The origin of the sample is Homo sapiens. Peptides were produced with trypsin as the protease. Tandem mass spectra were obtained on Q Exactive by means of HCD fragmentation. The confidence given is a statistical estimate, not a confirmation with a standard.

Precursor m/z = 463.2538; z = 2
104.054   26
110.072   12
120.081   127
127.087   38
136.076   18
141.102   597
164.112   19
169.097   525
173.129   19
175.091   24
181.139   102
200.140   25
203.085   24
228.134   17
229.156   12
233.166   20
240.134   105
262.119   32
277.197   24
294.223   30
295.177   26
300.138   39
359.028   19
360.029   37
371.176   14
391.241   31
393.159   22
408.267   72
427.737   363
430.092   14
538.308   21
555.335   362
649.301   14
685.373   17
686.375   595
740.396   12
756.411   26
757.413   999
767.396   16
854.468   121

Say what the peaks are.
104.05 M immonium
120.08 F immonium
141.10 a2
164.11 y1-17
169.10 b2
175.09 int. AM-28
181.14 y1
200.14 int. NI-28
203.09 int. AM
228.13 int. NI
240.13 b3
262.12 int. FN
277.20 y2-17
294.22 y2
300.14 int. PAM
371.18 b4
391.24 y3-17
393.16 int. MFN
408.27 y3
427.74 y7(2+)
538.31 y4-17
555.34 y4
686.38 y5
757.41 y6
854.47 y7

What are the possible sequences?
APAMFNIR[Label:13C(6)], probability 99%